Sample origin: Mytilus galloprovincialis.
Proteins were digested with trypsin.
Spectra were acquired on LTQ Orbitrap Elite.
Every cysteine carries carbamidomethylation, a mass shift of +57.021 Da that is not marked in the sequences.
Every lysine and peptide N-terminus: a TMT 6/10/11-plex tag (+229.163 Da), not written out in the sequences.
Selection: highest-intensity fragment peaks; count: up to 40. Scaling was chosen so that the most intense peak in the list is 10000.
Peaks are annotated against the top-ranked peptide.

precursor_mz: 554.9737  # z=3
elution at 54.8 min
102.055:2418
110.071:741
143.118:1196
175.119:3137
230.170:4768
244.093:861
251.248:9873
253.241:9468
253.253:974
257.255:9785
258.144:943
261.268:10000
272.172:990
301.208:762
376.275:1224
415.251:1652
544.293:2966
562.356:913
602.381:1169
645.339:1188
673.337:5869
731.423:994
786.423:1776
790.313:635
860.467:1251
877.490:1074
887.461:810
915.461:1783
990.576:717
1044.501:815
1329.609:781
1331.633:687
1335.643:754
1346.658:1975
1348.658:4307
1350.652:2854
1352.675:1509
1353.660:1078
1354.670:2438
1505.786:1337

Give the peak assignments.
175.12  y1 +R
877.49  y5
990.58  y6 +L
301.21  b1 +A
415.25  b2 +N
544.29  b3 +E
673.34  b4 +E
786.42  b5 +L
915.46  b6 +E
1044.50  b7 +E
602.38  y3-17
731.42  y4-17
860.47  y5-17
645.34  a4
887.46  a6
102.06  E immonium
230.17  intact tag

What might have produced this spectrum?
ANEELEESKR
Assignment confidence: confident, 99%

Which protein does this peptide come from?
Amphiphysin (MGAL_10B030409, A0A8B6E4C0), residues 100 to 109.

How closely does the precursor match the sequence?
Expected m/z 554.9736; deviation +0.2 ppm.